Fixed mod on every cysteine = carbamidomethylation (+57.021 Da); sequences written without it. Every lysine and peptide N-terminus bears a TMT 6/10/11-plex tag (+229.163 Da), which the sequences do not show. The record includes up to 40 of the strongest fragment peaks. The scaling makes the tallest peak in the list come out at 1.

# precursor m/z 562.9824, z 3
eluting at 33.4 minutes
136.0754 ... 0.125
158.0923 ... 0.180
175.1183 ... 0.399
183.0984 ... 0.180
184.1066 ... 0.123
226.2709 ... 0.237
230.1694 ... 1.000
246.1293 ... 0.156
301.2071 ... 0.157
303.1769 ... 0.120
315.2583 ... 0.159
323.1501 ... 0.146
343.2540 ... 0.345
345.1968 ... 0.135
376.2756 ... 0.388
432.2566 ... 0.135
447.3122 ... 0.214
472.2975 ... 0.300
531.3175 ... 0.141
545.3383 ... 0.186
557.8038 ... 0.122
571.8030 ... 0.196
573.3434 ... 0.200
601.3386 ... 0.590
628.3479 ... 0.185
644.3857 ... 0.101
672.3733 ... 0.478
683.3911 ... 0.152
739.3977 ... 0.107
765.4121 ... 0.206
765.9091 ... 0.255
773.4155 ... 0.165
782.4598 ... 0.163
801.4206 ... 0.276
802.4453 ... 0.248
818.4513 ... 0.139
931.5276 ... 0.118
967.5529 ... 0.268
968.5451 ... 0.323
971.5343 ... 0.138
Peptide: APSRDEGSLLLGSR
Probability: 0.90
Not ruled out: none close
Monoisotopic mass: 1685.9263 Da
Intensity explained: 29%
Bond coverage: 5 of 13
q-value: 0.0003
Taxon: Homo sapiens
Neutral mass: 1685.925 Da
Residues the ladder does not order: P2-D5, E6-L9, L11-S13
Peak labels: 175.1183 = y1; 432.2566 = y4; 545.3383 = y5; 931.5276 = y9; 301.2071 = b1; 571.8030 = b9 2+; 628.3479 = b10 2+; 158.0923 = y1-NH3; 739.3977 = b5-NH3; 230.1694 = intact tag

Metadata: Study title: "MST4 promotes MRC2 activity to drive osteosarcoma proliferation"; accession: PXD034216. Sample from Homo sapiens. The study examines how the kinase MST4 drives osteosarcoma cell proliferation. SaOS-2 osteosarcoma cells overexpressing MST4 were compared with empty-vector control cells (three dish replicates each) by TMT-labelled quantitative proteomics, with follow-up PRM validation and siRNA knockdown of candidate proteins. Sample details: strain: SaOS-2; material: osteosarcoma cells; tmt mix: MST4 overexpression and empty vector control, three replicates each. The digest was prepared with trypsin. MS instrument: Orbitrap Fusion | fragmentation: HCD.